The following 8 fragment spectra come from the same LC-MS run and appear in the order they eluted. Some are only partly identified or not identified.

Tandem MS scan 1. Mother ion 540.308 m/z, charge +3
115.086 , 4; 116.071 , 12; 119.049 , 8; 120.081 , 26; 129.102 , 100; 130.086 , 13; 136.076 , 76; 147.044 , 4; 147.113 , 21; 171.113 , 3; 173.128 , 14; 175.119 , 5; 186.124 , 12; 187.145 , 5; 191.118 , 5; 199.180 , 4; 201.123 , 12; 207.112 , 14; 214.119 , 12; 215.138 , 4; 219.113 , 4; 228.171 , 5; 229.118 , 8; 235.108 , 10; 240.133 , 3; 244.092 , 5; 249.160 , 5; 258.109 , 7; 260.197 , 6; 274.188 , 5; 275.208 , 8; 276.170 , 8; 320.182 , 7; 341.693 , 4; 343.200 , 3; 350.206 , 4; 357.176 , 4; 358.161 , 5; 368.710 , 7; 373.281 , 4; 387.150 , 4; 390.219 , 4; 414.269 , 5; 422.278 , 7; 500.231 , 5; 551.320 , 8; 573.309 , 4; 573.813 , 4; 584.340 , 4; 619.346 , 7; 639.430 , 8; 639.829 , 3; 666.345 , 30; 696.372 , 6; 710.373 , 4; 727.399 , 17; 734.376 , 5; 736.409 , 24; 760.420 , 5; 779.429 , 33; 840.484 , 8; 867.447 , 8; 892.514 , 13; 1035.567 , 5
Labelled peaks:
ion	m/z
y1	147.113
y2	275.208
y3	422.278
y4	551.320
y5	666.345
y6	779.429
y6++	390.219
y7	892.514
y8	1035.567
y10++	639.829
y11++	696.372
y12++	760.420
b2	228.171
b5	584.340
b6	727.399
b7	840.484
y1-H2O	129.102
y1-NH3	130.086
y9-H2O++	573.309
b6-NH3	710.373
internal-IDQ	357.176
internal-LDE	358.161
internal-DQE[Methyl]	387.150
imm(F)	120.081
y9-H2O++ isotope	573.813
Candidates:
* VKIDQE[Methyl]LLDEFKK (prob. 90%)
Formula: C74H123N17O23; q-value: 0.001; Measured neutral mass: 1617.902 Da; Order taken from the database: D4-Q5

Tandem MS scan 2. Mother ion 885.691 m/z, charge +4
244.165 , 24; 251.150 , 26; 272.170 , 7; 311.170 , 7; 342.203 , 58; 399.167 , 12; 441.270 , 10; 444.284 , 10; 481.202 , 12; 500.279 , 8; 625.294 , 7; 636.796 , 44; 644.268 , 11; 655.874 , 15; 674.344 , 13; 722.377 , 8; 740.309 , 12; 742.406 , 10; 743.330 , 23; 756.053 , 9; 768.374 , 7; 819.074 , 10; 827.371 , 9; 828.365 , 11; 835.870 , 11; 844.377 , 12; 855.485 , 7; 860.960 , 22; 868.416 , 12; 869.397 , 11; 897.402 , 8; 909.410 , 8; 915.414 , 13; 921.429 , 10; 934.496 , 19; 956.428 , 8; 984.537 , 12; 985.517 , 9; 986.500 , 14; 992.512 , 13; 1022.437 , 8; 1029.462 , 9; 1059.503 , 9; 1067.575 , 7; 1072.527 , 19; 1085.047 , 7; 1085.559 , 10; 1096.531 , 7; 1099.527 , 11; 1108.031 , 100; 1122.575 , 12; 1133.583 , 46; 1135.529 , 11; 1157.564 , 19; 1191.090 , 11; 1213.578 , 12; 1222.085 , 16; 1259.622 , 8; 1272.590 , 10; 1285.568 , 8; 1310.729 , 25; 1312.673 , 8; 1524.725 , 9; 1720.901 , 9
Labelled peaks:
ion	m/z
y2	244.165
y4	500.279
y6	742.406
y7	855.485
y8	984.537
y11	1310.729
y11++	655.874
y16	1720.901
y16++	860.960
y17++	934.496
y19++	1085.047
y20++	1133.583
y20+++	756.053
y21++	1191.090
y29+++	1096.531
b2	251.150
b4	481.202
b5	644.268
b6	743.330
b7	844.377
b8	915.414
b9	1029.462
b10	1157.564
b11	1272.590
b11++	636.796
b14++	835.870
b15++	909.410
b8-H2O	897.402
b14-NH3++	827.371
internal-DPW	399.167
Candidates:
* HIDDYVTANKDPWDFPNAGAPTKEILEQQPK as its M+2 isotope (prob. 99%)
Formula: C159H237N41O51; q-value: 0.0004; Measured neutral mass: 3538.735 Da (M+2 peak); Order taken from the database: H1-I2, W13-D14, P16-A20, P21-K23, L26-E27, P30-K31

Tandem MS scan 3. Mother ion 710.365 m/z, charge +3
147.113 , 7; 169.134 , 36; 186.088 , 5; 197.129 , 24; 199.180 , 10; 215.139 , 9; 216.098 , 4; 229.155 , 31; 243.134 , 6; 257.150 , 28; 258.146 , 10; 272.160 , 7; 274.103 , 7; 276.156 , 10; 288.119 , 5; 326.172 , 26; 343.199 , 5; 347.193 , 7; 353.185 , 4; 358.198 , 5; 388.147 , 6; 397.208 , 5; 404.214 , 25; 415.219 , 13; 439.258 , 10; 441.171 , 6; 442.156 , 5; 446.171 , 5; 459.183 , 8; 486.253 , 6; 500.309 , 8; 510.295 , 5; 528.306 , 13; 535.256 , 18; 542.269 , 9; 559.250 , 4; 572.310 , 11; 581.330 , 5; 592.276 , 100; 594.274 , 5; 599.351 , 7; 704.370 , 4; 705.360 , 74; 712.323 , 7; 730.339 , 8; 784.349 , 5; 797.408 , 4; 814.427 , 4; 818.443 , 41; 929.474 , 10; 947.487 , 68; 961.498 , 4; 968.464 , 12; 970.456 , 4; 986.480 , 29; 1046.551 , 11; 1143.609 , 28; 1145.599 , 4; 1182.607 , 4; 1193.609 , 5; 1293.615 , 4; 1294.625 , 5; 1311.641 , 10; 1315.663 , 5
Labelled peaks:
ion	m/z
y1	147.113
y2	276.156
y3	347.193
y4	404.214
y5	535.256
y6	592.276
y7	705.360
y7++	353.185
y8	818.443
y9	947.487
y10	1046.551
y11	1143.609
y11++	572.310
y13	1315.663
b2	257.150
b3	358.198
b4	415.219
b5	528.306
b8	814.427
b10	986.480
b12	1182.607
b13	1311.641
y2-H2O	258.146
y9-H2O	929.474
b4-H2O	397.208
b5-H2O	510.295
b6-H2O	581.330
b8-NH3	797.408
b10-H2O	968.464
b13-NH3	1294.625
a2	229.155
a5	500.309
internal-PV-CO	169.134
internal-AN	186.088
internal-PV	197.129
internal-EI-CO	215.139
internal-NT	216.098
internal-EI	243.134
internal-TGI	272.160
internal-TGD	274.103
internal-PVE	326.172
internal-TGIA	343.199
internal-NTGD	388.147
internal-PVEI	439.258
Candidates:
* IE[Methyl]TGIANTGDPVEIIGMGAEK (prob. 85%)
Formula: C91H153N23O33S; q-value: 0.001; Measured neutral mass: 2128.073 Da; Order taken from the database: I1-E2, A6-T8, G9-D10

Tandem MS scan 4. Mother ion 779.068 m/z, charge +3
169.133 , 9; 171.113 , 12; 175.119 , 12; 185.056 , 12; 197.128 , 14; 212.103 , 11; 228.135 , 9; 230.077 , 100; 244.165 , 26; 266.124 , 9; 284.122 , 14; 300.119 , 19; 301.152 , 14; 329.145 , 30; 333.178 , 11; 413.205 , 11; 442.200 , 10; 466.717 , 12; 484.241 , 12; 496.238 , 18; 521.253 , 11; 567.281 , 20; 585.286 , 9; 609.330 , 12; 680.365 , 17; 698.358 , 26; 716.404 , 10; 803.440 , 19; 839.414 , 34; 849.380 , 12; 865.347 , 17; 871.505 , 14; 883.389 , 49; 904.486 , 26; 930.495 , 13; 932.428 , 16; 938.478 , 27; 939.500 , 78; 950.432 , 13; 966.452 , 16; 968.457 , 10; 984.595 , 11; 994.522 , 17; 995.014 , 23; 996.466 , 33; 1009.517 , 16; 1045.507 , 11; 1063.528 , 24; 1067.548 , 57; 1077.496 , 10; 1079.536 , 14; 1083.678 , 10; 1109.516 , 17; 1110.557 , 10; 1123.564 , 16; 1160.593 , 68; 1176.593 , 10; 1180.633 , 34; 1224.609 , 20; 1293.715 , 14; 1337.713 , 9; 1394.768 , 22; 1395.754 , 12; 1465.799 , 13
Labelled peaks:
ion	m/z
y3	333.178
y4	496.238
y5	609.330
y7	839.414
y8	938.478
y9	1009.517
y10	1123.564
y11	1224.609
y12	1337.713
b2	266.124
b5	567.281
b8	883.389
b8++	442.200
b9	996.466
b13++	698.358
Candidates:
* HQSLTSNDILTNAVTEIYADK as its M+2 isotope (prob. 90%)
Formula: C100H161N27O37; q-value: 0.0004; Measured neutral mass: 2334.182 Da (M+2 peak); Order taken from the database: H1-Q2, S3-T5, S6-D8, T15-E16, A19-K21

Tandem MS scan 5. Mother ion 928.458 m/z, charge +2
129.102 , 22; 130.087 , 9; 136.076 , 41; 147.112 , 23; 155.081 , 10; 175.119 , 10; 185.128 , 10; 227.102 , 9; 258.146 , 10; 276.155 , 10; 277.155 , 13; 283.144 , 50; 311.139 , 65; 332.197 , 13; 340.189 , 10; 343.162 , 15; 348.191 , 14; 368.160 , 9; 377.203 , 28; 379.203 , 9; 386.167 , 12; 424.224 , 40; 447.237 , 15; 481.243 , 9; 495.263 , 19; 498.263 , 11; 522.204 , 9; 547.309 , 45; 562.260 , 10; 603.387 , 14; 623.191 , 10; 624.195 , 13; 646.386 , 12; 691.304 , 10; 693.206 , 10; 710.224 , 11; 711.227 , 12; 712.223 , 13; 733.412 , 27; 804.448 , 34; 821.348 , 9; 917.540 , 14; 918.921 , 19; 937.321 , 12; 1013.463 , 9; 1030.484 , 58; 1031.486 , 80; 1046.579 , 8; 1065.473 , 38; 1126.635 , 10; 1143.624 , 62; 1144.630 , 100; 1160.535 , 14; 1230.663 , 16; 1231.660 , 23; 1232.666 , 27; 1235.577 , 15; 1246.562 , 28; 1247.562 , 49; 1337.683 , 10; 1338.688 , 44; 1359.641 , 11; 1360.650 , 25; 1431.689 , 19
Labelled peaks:
ion	m/z
y1	147.112
y3	447.237
y4	562.260
y5	691.304
y8	1030.484
y10	1246.562
y11	1359.641
b2	311.139
b3	424.224
b4	495.263
y1-H2O	129.102
y1-NH3	130.087
y8-NH3	1013.463
a2	283.144
internal-EPL	340.189
internal-YLA	348.191
imm(Y)	136.076
y8 isotope	1031.486
y10 isotope	1247.562
y11 isotope	1360.650
Candidates:
* FYLALSEPLEEDNWK as its M+2 isotope (prob. 99%)
Formula: C87H124N18O27; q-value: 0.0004; Measured neutral mass: 1854.901 Da (M+2 peak); Order taken from the database: F1-Y2, S6-E7, P8-E10, N13-W14

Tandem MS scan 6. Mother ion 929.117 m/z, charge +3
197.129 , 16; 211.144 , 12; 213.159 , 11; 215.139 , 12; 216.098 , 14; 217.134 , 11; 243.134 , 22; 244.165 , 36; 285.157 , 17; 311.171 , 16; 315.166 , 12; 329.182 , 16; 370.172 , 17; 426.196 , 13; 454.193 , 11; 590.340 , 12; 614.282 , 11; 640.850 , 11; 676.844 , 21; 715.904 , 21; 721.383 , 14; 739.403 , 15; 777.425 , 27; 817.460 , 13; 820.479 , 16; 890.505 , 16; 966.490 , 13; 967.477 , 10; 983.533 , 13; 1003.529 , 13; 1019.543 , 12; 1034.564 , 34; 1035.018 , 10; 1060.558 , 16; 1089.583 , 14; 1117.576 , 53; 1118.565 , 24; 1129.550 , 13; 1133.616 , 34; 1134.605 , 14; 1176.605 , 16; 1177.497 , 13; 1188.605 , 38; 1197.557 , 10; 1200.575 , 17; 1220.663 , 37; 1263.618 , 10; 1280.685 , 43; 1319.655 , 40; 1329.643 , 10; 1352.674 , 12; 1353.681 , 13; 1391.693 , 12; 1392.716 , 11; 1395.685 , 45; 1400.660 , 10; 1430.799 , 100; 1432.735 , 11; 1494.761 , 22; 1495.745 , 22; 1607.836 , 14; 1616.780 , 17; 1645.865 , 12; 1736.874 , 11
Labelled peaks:
ion	m/z
y2	244.165
y7	777.425
y8	890.505
y9	1019.543
y10	1133.616
y11	1280.685
y12	1395.685
y13	1494.761
y14	1607.836
y15	1736.874
b11	1177.497
y11-NH3	1263.618
b5-NH3	454.193
Candidates:
* LGDNADM[Oxidation]AMIELVDFNELYNAGKPK as its M+1 isotope (prob. 50%)
* LGDNADMAM[Oxidation]IELVDFNELYNAGKPK as its M+1 isotope (prob. 40%)
Positional isomers that this scan does not fully resolve.
Measured neutral mass: 2784.329 Da (M+1 peak)

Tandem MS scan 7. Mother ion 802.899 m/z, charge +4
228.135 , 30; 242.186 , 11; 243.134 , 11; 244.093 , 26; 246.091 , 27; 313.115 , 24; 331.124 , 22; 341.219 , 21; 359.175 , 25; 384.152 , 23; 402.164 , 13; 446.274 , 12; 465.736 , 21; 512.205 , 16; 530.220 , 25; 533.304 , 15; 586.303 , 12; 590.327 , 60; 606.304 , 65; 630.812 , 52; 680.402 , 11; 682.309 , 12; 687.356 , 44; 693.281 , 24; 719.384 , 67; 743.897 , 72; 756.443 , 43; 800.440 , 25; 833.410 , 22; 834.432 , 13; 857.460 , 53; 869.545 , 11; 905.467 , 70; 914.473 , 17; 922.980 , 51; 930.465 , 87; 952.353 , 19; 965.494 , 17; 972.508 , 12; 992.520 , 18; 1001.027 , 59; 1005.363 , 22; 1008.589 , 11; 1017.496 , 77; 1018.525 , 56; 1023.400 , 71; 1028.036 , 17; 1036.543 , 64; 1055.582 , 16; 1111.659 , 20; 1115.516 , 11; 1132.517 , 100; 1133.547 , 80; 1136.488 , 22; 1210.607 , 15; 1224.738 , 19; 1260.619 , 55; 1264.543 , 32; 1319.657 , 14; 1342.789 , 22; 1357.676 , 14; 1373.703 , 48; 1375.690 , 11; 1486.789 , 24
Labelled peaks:
ion	m/z
y4	446.274
y5	533.304
y6	590.327
y8	833.410
y9	930.465
y9++	465.736
y10	1017.496
y11	1132.517
y12	1260.619
y12++	630.812
y13	1373.703
y13++	687.356
y14	1486.789
y14++	743.897
y15++	800.440
y16++	857.460
y17++	922.980
y18++	972.508
y19++	1001.027
y20++	1036.543
b3	244.093
b4	331.124
b5	402.164
b6	530.220
b7	693.281
b11	1023.400
b12	1136.488
b14	1264.543
y17-NH3++	914.473
y19-NH3++	992.520
y20-NH3++	1028.036
b4-H2O	313.115
b5-H2O	384.152
b6-H2O	512.205
internal-NI	228.135
internal-LK	242.186
internal-MN	246.091
internal-NII	341.219
internal-MNI	359.175
Candidates:
* DGASAQYGSDAIAGVMNIILKDSPNEGSATVR as its M+1 isotope (prob. 99%)
Formula: C134H219N39O50S; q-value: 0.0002; Measured neutral mass: 3207.567 Da (M+1 peak); Order taken from the database: D1-A3, G8-A11, N25-E26, A29-R32

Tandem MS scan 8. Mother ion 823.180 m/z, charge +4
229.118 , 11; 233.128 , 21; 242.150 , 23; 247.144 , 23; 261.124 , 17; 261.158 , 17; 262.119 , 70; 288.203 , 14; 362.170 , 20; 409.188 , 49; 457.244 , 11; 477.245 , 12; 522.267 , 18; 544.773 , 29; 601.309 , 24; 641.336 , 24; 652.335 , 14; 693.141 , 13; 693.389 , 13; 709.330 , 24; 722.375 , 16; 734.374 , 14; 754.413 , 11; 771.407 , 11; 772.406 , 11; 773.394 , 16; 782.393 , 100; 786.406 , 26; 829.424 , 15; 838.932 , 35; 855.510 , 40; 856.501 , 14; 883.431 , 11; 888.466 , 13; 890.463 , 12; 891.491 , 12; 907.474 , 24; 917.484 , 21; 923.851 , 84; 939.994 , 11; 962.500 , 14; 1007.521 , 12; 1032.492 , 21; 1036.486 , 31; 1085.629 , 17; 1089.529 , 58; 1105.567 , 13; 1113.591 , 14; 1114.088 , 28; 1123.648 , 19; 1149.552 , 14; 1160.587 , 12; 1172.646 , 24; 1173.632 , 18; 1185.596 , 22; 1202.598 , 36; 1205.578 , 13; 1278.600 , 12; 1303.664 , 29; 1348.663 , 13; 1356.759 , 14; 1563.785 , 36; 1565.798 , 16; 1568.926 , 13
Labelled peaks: no assignments
Candidates: none found
Measured neutral mass: 3288.691 Da

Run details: The sample material stems from Maribacter sp. MAR_2009_72. The study asks how particle-associated Maribacter strains degrade laminarin without a canonical polysaccharide utilization locus. Maribacter sp. MAR_2009_72 was grown on limiting casamino acids alone or with added laminarin, glucose or galactose, in triplicate cultures, and whole-cell proteomes were compared. Recorded for this sample: strain: MAR_2009_72 (DSM 29384); material: cells; medium: HaHa_100V with 0.3 g/L casamino acids; treatment: galactose; dose: 2 g/L; time: harvest at OD600 0.25. Protein cleavage by trypsin. Recorded with HCD fragmentation (instrument: Q Exactive HF).